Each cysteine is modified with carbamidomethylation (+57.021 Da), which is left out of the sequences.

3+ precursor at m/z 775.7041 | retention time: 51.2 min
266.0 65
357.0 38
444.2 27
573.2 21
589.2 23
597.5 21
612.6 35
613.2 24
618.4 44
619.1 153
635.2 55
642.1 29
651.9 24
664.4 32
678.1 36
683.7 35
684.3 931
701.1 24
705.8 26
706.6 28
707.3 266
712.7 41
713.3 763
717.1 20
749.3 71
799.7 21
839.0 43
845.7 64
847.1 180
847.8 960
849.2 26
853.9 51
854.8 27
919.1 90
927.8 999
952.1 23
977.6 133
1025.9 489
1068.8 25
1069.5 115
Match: TSSPVCPVSGAHGGADKKCPALE
Confidence in the match: firm
Modified residues: only the fixed ones; Calculated mass: 2324.0889 Da; Error: +0.7 ppm; Share of listed intensity explained: 80%; Bond coverage: 9 of 22; Organism: Schizosaccharomyces pombe
Peak identities:
927.8  y18^2+
847.8  y17^2+
684.3  y20^3+
713.3  y21^3+
1025.9  y20^2+
707.3  y21-18^3+ or y21-17^3+
619.1  y18^3+ or b13^2+
1069.5  y21^2+
749.3  y15^2+
642.1  y12^2+
705.8  y14^2+
589.2  y5
573.2  y11^2+

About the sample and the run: Sample organism: Schizosaccharomyces pombe OY26. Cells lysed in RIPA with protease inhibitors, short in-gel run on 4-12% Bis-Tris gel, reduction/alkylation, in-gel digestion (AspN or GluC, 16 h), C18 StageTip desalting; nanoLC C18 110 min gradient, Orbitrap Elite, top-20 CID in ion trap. Recorded for this sample: strain: oy26; material: whole cell lysate; extract: in-gel digest with GluC. Proteins were cut into peptides with Glu-C. Peptides were fragmented with CID and the spectra were recorded on LTQ Orbitrap Elite. Fragments were measured at unit resolution, so match them within 0.5 m/z.